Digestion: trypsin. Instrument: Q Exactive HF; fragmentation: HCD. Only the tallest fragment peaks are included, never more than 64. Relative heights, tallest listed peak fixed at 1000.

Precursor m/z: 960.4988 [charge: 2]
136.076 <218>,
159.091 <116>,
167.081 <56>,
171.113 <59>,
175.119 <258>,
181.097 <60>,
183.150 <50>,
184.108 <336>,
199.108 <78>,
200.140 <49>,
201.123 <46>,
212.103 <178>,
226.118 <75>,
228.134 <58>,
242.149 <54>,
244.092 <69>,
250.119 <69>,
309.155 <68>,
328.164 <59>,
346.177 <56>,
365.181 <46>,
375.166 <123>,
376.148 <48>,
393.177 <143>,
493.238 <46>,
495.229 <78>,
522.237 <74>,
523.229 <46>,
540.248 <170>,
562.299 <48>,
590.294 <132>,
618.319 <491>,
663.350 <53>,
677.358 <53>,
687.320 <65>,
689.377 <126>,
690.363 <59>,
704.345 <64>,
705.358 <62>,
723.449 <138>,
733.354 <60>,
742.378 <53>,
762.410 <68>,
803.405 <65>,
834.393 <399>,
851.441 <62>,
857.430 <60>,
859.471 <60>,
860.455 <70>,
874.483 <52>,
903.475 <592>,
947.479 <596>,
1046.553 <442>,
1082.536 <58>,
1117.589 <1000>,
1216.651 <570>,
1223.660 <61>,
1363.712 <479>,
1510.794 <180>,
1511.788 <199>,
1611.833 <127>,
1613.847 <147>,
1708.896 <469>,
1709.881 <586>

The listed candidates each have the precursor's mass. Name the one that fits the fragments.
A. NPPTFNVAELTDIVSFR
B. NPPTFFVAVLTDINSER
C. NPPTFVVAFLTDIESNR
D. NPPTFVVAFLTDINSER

It is B, NPPTFFVAVLTDINSER.

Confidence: 99%
Labelled peaks: 175.12 = y1, 618.32 = y5, 733.35 = y6, 834.39 = y7, 947.48 = y8, 1046.55 = y9, 1117.59 = y10, 1216.65 = y11, 1363.71 = y12, 1510.79 = y13, 1611.83 = y14, 1708.90 = y15, 903.48 = y16 2+, 212.10 = b2, 309.16 = b3, 704.35 = b6, 803.41 = b7, 393.18 = b4-NH3, 540.25 = b5-NH3, 687.32 = b6-NH3, 857.43 = b8-NH3, 1511.79 = b14-H2O, 184.11 = a2, 171.11 = internal VA, 181.10 = internal PT-H2O, 199.11 = internal PT, 200.14 = internal IN-CO, 228.13 = internal IN, 328.16 = internal PTF-H2O, 346.18 = internal PTF, 590.29 = internal PPTFF, 663.35 = internal PTFFVA